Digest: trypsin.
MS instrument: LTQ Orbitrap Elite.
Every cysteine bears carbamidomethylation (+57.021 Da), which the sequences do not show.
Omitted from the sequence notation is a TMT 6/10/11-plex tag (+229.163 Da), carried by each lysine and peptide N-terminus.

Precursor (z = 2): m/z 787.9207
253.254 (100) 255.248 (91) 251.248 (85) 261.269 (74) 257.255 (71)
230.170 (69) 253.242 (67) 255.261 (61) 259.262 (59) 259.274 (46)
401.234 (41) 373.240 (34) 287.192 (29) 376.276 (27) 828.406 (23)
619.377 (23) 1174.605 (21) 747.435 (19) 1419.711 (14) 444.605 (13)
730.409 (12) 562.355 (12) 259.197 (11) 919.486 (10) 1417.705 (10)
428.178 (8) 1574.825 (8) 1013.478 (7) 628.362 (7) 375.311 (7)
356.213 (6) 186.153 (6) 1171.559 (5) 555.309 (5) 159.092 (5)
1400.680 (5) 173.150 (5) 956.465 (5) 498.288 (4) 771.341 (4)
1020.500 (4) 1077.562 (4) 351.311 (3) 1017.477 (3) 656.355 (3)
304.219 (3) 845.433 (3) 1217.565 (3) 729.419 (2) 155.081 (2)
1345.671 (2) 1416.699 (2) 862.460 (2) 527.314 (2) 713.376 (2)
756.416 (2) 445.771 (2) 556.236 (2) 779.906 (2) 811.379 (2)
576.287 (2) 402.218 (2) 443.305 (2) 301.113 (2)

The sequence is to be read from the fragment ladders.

A precursor at m/z 787.9207 with charge 2+ means a neutral mass of 1573.827 Da.

y ladder from the C-terminus, baseline water + proton = 19.018:
y1 376.276: +357.258 = K(+229.16)
y2 562.355: +186.079 = W
y3 619.377: +57.022 = G
y4 747.435: +128.058 = Q
y5 862.460: +115.025 = D
y6 919.486: +57.026 = G
y8 1077.562: +158.076 = maybe A + S, or G + T; order not shown
y9 1174.605: +97.043 = P
From the final y ion to the full peptide (MH+): 400.23 = maybe G + N, after taking off the terminal +229.16; order not shown

Series: b; read from: N-terminus; start: a proton (1.007):
b1 287.192: +286.185 = G with the terminal +229.16
b2 401.234: +114.042 = N
b3 498.288: +97.054 = P
b4 555.309: +57.021 = G
b5 656.355: +101.046 = T
b6 713.376: +57.021 = G
b7 828.406: +115.030 = D
b8 956.465: +128.059 = Q
b9 1013.478: +57.013 = G
Gap between the last b ion and the whole peptide (MH+, less water): 543.35 = maybe K(+229.16) + W; order not shown

Sequence matched: GNPGTGDQGWK (theoretical mass 1573.825 Da).

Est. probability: 0.99
Fragment annotation:
  230.170 intact tag
  401.234 b2
  373.240 a2
  287.192 b1
  376.276 y1
  828.406 b7
  619.377 y3
  1174.605 y9
  747.435 y4
  730.409 y4-NH3
  562.355 y2
  259.197 a1
  919.486 y6
  428.178 int PGTGD
  1574.825 precursor
  1013.478 b9
  628.362 a5
  555.309 b4
  159.092 W immonium
  956.465 b8
  498.288 b3
  1077.562 y8
  656.355 b5
  845.433 y5-NH3
  862.460 y5
  527.314 a4
  713.376 b6
  556.236 int PGTGDQ
  811.379 b7-NH3
  301.113 int GDQ